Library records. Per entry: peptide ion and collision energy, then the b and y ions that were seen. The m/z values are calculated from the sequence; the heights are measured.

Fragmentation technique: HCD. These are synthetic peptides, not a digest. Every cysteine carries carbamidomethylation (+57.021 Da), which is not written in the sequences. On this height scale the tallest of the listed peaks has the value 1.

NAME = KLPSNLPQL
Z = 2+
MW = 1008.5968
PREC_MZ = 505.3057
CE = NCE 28
# mz	int	annotation
132.102	0.250	y1
242.186	0.220	b2
260.160	0.100	y2
327.203	0.070	b6++
339.239	0.020	b3
357.213	0.890	y3
375.729	0.100	b7++
426.271	0.030	b4
439.758	0.050	b8++
470.297	0.070	y4
540.314	0.150	b5
653.398	1.000	b6
750.451	0.150	b7
768.425	0.270	y7
878.509	0.400	b8
$$$$

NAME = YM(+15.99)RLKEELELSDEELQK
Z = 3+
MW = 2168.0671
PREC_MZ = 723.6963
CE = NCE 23
# mz	int	annotation
147.113	0.240	y1
275.171	0.060	y2
388.255	0.110	y3
419.218	0.030	b6++
483.739	0.120	b7++
517.298	0.100	y4
540.281	0.480	b8++
580.291	0.040	b4
604.803	0.630	b9++
646.341	0.150	y5
661.345	1.000	b10++
704.861	0.300	b11++
708.386	0.060	b5
761.368	0.290	y6
762.374	0.370	b12++
826.895	0.130	b13++
848.400	0.750	y7
891.417	0.320	b14++
947.959	0.250	b15++
961.484	0.470	y8
1011.988	0.230	b16++
1090.526	0.270	y9
1203.610	0.050	y10
$$$$

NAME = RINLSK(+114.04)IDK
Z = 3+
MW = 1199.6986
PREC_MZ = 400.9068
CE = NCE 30
# mz	int	annotation
147.113	0.200	y1
262.140	0.370	y2
270.192	0.130	b2
292.679	0.020	b5++
309.184	0.010	y4++
352.701	0.020	y5++
375.224	0.320	y3
384.235	1.000	b3
413.748	0.010	b6++
497.319	0.390	b4
584.352	0.140	b5
617.362	0.260	y4
704.394	0.220	y5
817.478	0.020	y6
826.489	0.030	b6
$$$$

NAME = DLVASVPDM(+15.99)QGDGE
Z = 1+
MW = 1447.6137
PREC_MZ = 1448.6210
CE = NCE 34
# mz	int	annotation
229.118	0.120	b2
328.187	0.200	b3
399.224	0.080	b4
486.256	0.060	b5
505.189	0.100	y5
652.224	0.110	y6
767.251	0.030	y7
864.304	1.000	y8
963.372	0.060	y9
$$$$

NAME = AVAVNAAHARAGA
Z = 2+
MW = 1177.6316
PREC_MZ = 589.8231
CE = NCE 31
# mz	int	annotation
171.113	0.280	b2
242.150	0.670	b3
341.218	0.150	b4
419.718	0.240	y9++
445.252	0.180	y5
469.252	0.410	y10++
481.270	0.070	b10++
504.770	0.720	y11++
545.299	0.180	b12++
554.305	0.090	y12++
582.311	0.400	y6
653.348	0.420	y7
724.385	0.440	y8
838.428	1.000	y9
937.496	0.240	y10
1008.533	0.330	y11
$$$$

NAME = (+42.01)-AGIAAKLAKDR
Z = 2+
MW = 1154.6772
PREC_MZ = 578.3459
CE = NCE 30
# mz	int	annotation
171.076	0.030	b2
175.119	0.470	y1
284.160	0.730	b3
290.146	0.090	y2
355.198	0.750	b4
365.732	0.080	y6++
401.251	0.180	y7++
418.241	0.130	y3
426.235	0.190	b5
436.769	0.540	y8++
489.278	0.370	y4
493.311	0.160	y9++
521.822	0.400	y10++
554.330	0.020	b6
602.362	0.690	y5
667.414	0.140	b7
730.457	0.490	y6
738.451	0.060	b8
801.494	0.590	y7
866.546	0.040	b9
872.531	1.000	y8
981.573	0.150	b10
1042.637	0.040	y10
$$$$

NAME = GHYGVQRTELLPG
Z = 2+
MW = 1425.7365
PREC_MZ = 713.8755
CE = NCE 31
# mz	int	annotation
173.092	1.000	y2
195.088	0.470	b2
286.176	0.080	y3
358.151	0.160	b3
415.172	0.030	b4
450.228	0.010	b8++
514.241	0.030	b5
514.749	0.370	b9++
571.291	0.750	b10++
627.833	0.490	b11++
676.359	0.030	b12++
785.452	0.020	y7
798.401	0.020	b7
913.510	0.050	y8
1012.579	0.020	y9
1028.491	0.090	b9
1069.600	0.170	y10
1141.575	0.170	b10
1232.663	0.210	y11
1254.659	0.490	b11
$$$$

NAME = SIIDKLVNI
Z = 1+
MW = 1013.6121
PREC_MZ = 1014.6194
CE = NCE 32
# mz	int	annotation
201.123	0.520	b2
246.145	0.080	y2
314.207	0.170	b3
429.234	0.260	b4
557.329	0.240	b5
586.392	0.080	y5
670.413	1.000	b6
701.419	0.050	y6
769.482	0.390	b7
814.503	0.020	y7
883.525	0.070	b8
$$$$

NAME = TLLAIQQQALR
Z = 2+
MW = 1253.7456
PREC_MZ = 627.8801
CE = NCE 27
# mz	int	annotation
175.119	0.150	y1
215.139	1.000	b2
288.203	0.110	y2
328.223	0.520	b3
359.240	0.150	y3
372.212	0.040	y6++
399.260	0.520	b4
428.754	0.180	y7++
464.272	0.050	y8++
487.299	0.160	y4
520.814	0.540	y9++
577.356	0.040	y10++
615.357	0.390	y5
640.403	0.030	b6
743.416	0.960	y6
768.461	0.030	b7
856.500	0.690	y7
896.520	0.020	b8
927.537	0.870	y8
967.557	0.030	b9
1040.621	0.530	y9
$$$$

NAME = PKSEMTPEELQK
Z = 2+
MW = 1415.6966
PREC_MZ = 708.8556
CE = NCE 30
# mz	int	annotation
147.113	0.140	y1
226.155	0.580	b2
275.171	0.100	y2
313.187	0.110	b3
388.255	0.130	y3
442.230	0.080	b4
515.232	0.060	b9++
517.298	0.070	y4
571.774	0.030	b10++
573.270	0.120	b5
660.329	0.420	y11++
674.318	0.220	b6
743.393	0.550	y6
844.441	0.260	y7
900.413	0.020	b8
975.482	0.200	y8
1029.456	0.120	b9
1104.524	0.150	y9
1142.540	0.120	b10
1191.556	1.000	y10
1270.598	0.090	b11
1319.651	0.060	y11
$$$$

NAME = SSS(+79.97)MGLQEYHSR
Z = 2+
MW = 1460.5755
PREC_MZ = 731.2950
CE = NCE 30
# mz	int	annotation
175.071	0.090	b2
175.119	0.100	y1
262.151	0.350	y2
342.070	0.140	b3
399.210	0.420	y3
410.191	0.050	y6++
466.733	0.130	y7++
495.244	0.190	y8++
530.132	0.050	b5
560.764	0.850	y9++
562.273	0.530	y4
644.263	0.080	y10++
691.316	0.780	y5
819.374	1.000	y6
932.458	0.410	y7
989.480	0.990	y8
1120.520	0.680	y9
1200.439	0.030	b10
1287.519	0.020	y10
$$$$

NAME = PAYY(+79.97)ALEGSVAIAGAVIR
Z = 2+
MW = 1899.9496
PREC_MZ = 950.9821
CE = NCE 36
# mz	int	annotation
169.097	0.540	b2
175.119	0.220	y1
288.203	0.040	y2
332.160	0.350	b3
515.330	0.140	y5
575.190	0.480	b4
586.367	0.280	y6
646.227	0.440	b5
699.451	0.180	y7
759.311	0.070	b6
770.488	0.320	y8
869.557	0.220	y9
888.354	0.050	b7
956.589	0.150	y10
1013.610	1.000	y11
1142.653	0.930	y12
1255.737	0.450	y13
1326.774	0.400	y14
1443.656	0.050	b14
1569.804	0.140	y15
$$$$

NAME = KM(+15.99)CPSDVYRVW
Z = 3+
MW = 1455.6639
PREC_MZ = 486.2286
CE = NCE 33
# mz	int	annotation
205.097	0.140	y1
218.588	0.020	b3++
276.138	0.060	b2
304.166	0.040	y2
310.630	0.050	b5++
312.169	0.020	y4++
361.703	0.030	y5++
368.144	0.030	b6++
436.168	0.340	b3
460.267	0.200	y3
577.260	0.040	b9++
620.253	0.040	b5
623.330	1.000	y4
722.398	0.260	y5
735.280	0.280	b6
834.348	0.020	b7
837.425	0.240	y6
924.457	0.030	y7
$$$$